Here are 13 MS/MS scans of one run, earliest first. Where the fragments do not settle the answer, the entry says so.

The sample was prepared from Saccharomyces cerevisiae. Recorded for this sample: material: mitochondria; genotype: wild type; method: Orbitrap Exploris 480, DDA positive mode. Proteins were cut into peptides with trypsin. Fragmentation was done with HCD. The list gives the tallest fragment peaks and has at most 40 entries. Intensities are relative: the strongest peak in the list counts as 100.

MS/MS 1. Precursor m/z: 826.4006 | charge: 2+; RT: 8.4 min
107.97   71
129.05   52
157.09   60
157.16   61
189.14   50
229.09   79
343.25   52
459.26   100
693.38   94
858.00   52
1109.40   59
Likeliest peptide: NNSENASQLPHPSQK picked at isotope +1
Confidence in the match: 60%
Lower-ranked matches: none of these, 40%
Peak annotations:
ion	m/z
y4	459.26
y6	693.38
b2	229.09

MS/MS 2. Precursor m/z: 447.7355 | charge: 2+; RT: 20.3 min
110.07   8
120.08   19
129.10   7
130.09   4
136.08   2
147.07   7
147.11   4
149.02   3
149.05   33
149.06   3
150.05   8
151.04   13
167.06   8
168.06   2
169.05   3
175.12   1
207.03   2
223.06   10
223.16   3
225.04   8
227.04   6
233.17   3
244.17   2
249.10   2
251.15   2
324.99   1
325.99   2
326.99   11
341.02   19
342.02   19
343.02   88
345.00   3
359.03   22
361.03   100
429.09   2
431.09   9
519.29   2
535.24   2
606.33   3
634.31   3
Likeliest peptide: FLVSN(+0.98)GEK
Confidence in the match: 55%
Lower-ranked matches: none of these, 45%
Peak annotations:
ion	m/z
y1	147.11
y5	535.24
y6	634.31
y1-H2O	129.10
y1-NH3	130.09
a2	233.17
imm F	120.08

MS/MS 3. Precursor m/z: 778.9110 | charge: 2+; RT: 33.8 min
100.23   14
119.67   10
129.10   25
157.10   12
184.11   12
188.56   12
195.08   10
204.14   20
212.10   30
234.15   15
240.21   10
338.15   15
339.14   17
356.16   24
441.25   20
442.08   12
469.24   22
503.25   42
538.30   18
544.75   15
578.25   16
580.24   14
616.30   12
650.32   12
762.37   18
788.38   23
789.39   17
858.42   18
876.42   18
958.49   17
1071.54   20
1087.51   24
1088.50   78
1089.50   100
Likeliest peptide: VGGTTAIVAHFPSN(+0.98)GK
Confidence in the match: 85%
Lower-ranked matches: none of these, 15%
Chemical formula: C69H109N19O22 | Calculated monoisotopic mass: 1555.7995 Da | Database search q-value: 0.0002 | Order not fixed by the main ion series: V1-G2, G3-V8, A9-H10, P12-N14, G15-K16
Peak annotations:
ion	m/z
y2	204.14
y5	503.25
y6	650.32
y8	858.42
b2	157.10
b6-H2O	469.24
a2	129.10

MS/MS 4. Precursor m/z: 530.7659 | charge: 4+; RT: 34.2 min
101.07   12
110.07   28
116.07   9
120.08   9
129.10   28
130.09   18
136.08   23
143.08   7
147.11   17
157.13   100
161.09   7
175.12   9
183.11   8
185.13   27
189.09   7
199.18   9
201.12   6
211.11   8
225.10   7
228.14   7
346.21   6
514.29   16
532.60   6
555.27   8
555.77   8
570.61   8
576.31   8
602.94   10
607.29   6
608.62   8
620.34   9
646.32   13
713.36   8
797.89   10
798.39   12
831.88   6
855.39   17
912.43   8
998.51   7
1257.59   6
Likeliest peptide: ALLN(+0.98)NSHLFHQMHTEAQK
Confidence in the match: 40%
Lower-ranked matches: ALLNN(+0.98)SHLFHQMHTEAQK, 40%; ALLNNSHLFHQ(+0.98)MHTEAQK, 5%
The peaks do not settle the modification site.
Peak annotations (first sequence):
ion	m/z
y1	147.11
y3	346.21
y5	576.31
y6	713.36
y9^2	555.27
b2	185.13
y1-H2O	129.10
y1-NH3	130.09
a2	157.13
int(SH)	225.10
imm Q	101.07
imm H	110.07
imm F	120.08

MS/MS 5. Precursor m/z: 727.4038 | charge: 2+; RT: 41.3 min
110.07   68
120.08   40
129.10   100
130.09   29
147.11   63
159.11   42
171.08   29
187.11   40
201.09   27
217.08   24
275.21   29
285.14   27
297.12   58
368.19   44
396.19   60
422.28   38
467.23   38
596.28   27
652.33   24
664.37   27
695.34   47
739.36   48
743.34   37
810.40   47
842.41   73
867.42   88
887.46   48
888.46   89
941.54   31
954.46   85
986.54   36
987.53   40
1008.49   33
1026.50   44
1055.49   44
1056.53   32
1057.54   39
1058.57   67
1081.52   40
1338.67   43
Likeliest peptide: AEAQLHGEIMLIK picked at isotope +1
Confidence in the match: 15%
Lower-ranked matches: STGSSPQPLPELIK, 15%; none of these, 70%
The fragments do not clearly separate these candidates.
Peak annotations (first sequence):
ion	m/z
y1	147.11
b2	201.09
y1-H2O	129.10
y1-NH3	130.09
imm H	110.07

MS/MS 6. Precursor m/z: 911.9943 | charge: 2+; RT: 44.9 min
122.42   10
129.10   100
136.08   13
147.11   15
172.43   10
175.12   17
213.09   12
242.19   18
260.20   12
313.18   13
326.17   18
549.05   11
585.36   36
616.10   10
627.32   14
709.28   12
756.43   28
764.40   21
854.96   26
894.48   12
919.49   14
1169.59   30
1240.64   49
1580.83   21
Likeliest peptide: LKGPSVASYYGNPDILK picked at isotope +1
Confidence in the match: 99%
Chemical formula: C84H132N20O25 | Calculated monoisotopic mass: 1820.9672 Da | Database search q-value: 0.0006 | Order not fixed by the main ion series: G3-V6, S8-Y9, G11-N12, P13-I15
Peak annotations:
ion	m/z
y1	147.11
y2	260.20
y5	585.36
y7	756.43
y8	919.49
y10	1169.59
y11	1240.64
y16^2	854.96
b2	242.19
y1-H2O	129.10
int(PD)	213.09
int(PDI)	326.17
imm Y	136.08

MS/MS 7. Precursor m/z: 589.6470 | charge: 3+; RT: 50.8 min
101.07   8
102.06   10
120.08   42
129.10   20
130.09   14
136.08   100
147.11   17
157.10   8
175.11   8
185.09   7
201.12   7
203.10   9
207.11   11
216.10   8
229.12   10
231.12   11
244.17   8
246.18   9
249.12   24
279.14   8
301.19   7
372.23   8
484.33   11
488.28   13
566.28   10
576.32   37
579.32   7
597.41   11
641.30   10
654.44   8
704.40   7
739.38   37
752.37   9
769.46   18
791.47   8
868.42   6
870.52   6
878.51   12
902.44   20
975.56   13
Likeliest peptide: RLTLLGDEQVEM(+15.99)FAK picked at isotope +1
Confidence in the match: 99%
Chemical formula: C77H128N20O25S | Calculated monoisotopic mass: 1764.9080 Da | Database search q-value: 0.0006 | Order not fixed by the main ion series: R1-L4, Q9-V10, E11-A14
Peak annotations:
ion	m/z
y1	147.11
y5	641.30
y7	868.42
b4	484.33
b5	597.41
b6	654.44
b7	769.46
y1-H2O	129.10
y1-NH3	130.09
y2-NH3	201.12
imm Q	101.07
imm E	102.06
imm F	120.08

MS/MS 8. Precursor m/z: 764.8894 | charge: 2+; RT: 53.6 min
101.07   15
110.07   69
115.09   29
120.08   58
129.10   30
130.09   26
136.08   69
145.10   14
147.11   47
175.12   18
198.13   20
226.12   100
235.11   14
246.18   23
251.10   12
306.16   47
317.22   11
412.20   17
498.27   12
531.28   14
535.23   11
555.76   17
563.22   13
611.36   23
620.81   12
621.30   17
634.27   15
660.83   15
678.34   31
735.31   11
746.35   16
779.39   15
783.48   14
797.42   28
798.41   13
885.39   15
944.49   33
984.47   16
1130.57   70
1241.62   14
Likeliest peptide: ATPQWFADLHDVK picked at isotope +1
Confidence in the match: 99%
Chemical formula: C71H102N18O20 | Calculated monoisotopic mass: 1526.7518 Da | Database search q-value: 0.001 | Order not fixed by the main ion series: A1-T2, P3-Q4, A7-D8, H10-D11
Peak annotations:
ion	m/z
y1	147.11
y2	246.18
y4	498.27
y5	611.36
y7	797.42
y8	944.49
y9	1130.57
y11^2	678.34
y1-H2O	129.10
y1-NH3	130.09
y10-H2O^2	620.81
y10-NH3^2	621.30
a2	145.10
int(PQ-CO)	198.13
int(PQ)	226.12
int(PQW)	412.20
imm Q	101.07
imm H	110.07
imm F	120.08

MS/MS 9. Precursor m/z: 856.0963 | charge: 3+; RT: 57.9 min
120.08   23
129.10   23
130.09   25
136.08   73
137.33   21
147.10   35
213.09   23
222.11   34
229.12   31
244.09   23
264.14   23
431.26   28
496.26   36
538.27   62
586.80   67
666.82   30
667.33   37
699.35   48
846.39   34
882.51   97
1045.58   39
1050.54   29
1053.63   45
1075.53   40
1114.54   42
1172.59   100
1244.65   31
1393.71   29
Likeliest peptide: DRPIISSLYEM(+15.99)APDEADTLNAVK picked at isotope +2
Confidence in the match: 60%
Lower-ranked matches: none of these, 40%
Peak annotations:
ion	m/z
y4	431.26
y10	1075.53
y10^2	538.27
y11	1172.59
y11^2	586.80
b8	882.51
b9	1045.58
y1-H2O	129.10
y1-NH3	130.09
int(PD)	213.09
imm Y	136.08

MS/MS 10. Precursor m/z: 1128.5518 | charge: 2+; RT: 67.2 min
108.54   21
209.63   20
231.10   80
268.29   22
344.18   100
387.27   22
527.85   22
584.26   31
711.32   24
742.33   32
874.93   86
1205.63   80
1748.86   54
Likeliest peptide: TELYPGSTNSPTNDIYDVLR picked at isotope +1
Confidence in the match: 90%
Chemical formula: C98H151N25O36 | Calculated monoisotopic mass: 2254.0754 Da | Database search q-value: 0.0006 | Order not fixed by the main ion series: T1-E2, P5-S10, P11-D17, V18-R20
Peak annotations:
ion	m/z
y3	387.27
y10	1205.63
y16	1748.86
y16^2	874.93
b2	231.10
b3	344.18

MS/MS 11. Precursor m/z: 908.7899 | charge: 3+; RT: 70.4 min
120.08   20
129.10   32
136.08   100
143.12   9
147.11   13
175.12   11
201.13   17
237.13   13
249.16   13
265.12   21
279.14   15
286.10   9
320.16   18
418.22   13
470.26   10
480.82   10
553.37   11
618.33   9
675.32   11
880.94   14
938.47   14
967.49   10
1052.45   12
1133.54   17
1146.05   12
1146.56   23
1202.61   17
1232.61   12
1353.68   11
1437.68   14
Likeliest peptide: GVYLDSTLNPLLKQEDFDQEGWR picked at isotope +1
Confidence in the match: 90%
Chemical formula: C122H183N31O40 | Calculated monoisotopic mass: 2722.3239 Da | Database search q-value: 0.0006 | Order not fixed by the main ion series: G1-Y3, D5-N9, P10-E15, D16-F17, Q19-E20, G21-W22
Peak annotations:
ion	m/z
y1	175.12
y3	418.22
y5	675.32
y8	1052.45
y14^2	880.94
y19^2	1146.05
y20^2	1202.61
b3	320.16
b17^2	967.49
a2	129.10
imm F	120.08
imm Y	136.08
y19^2 isotope	1146.56

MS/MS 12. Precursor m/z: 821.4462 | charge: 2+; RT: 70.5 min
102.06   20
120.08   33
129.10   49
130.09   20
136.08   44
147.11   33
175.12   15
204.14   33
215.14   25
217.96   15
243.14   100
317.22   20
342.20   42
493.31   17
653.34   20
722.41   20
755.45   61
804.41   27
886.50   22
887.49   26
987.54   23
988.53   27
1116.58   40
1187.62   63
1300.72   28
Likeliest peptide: IEVLAETMPILEQR
Confidence in the match: 90%
Chemical formula: C72H124N18O23S | Calculated monoisotopic mass: 1640.8807 Da | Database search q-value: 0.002 | Order not fixed by the main ion series: I1-E2, P9-Q13
Peak annotations:
ion	m/z
y1	175.12
y6	755.45
y7	886.50
y8	987.54
y9	1116.58
y10	1187.62
y11	1300.72
b2	243.14
b3	342.20
a2	215.14
imm E	102.06

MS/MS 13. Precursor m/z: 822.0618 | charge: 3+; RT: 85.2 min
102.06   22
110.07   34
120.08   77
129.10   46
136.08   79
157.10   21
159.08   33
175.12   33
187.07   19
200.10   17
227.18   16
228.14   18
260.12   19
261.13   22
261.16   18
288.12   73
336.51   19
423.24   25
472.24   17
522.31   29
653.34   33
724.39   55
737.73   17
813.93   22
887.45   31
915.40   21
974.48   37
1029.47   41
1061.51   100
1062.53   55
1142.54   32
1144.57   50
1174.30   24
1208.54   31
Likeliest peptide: TGEIAAGDEANILM(+15.99)SSYAMVFTR picked at isotope +1
Confidence in the match: 99%
Chemical formula: C105H167N27O37S2 | Calculated monoisotopic mass: 2462.1458 Da | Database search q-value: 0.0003 | Order not fixed by the main ion series: T1-G2, I4-A5, A6-A10, F21-T22
Peak annotations:
ion	m/z
y1	175.12
y3	423.24
y4	522.31
y5	653.34
y6	724.39
y7	887.45
y8	974.48
y9	1061.51
y10	1208.54
b2	159.08
b3	288.12
b5	472.24
b10	915.40
b11	1029.47
b12	1142.54
a3	260.12
int(GE)	187.07
int(AAG)	200.10
int(NI)	228.14
int(LM(+15.99))	261.13
imm E	102.06
imm F	120.08
imm Y	136.08